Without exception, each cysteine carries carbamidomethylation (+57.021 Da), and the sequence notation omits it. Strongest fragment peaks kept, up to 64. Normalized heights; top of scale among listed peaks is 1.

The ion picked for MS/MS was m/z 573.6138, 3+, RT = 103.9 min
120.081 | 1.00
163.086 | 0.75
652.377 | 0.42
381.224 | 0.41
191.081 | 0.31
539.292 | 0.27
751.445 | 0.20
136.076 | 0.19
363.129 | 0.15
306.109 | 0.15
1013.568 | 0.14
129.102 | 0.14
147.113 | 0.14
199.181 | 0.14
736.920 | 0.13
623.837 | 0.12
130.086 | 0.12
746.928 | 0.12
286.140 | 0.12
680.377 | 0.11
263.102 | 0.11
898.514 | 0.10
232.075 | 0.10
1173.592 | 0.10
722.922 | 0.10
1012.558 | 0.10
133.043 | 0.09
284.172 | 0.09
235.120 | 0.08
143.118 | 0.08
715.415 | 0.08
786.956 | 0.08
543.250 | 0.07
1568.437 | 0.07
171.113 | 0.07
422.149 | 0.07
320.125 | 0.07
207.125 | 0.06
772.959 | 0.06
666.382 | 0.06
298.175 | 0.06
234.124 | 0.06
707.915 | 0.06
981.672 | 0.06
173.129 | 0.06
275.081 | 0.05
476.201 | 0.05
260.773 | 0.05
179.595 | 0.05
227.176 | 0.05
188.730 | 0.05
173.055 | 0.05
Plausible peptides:
#1 [+43.0058]-FDGLACNFVLGTPHK (strong)
Calculated mass: 1717.8246 Da
Explained intensity: 69%
Cleavages seen: 11 of 14
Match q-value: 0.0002
Species: Trichoplusia ni
Measured neutral mass: 1717.820 Da
Explained peaks: 120.081 = Imm-F; 129.102 = y1-H2O; 130.086 = y1-NH3; 133.043 = Imm-C(cam); 143.118 = internal GL-CO; 147.113 = y1; 163.086 = a1; 171.113 = internal GL; 173.055 = internal DG; 191.081 = b1; 207.125 = internal PH-CO; 232.075 = internal AC; 235.120 = internal PH; 275.081 = internal CN; 284.172 = y2; 286.140 = internal DGL; 306.109 = b2; 363.129 = b3; 381.224 = y3; 422.149 = internal CNF; 539.292 = y5; 652.377 = y6; 751.445 = y7; 898.514 = y8; 1012.558 = y9

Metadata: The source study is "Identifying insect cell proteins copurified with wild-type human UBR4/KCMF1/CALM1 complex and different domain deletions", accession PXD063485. The sample was sourced from Trichoplusia ni. Recorded for this sample: strain: High Five cells; material: purified recombinant human UBR4/KCMF1/CALM1 complex with copurified insect proteins; extract: HisTrap affinity and size-exclusion purification. Proteins were proteolysed with trypsin. Which instrument and fragmentation? Orbitrap Exploris 480 and HCD.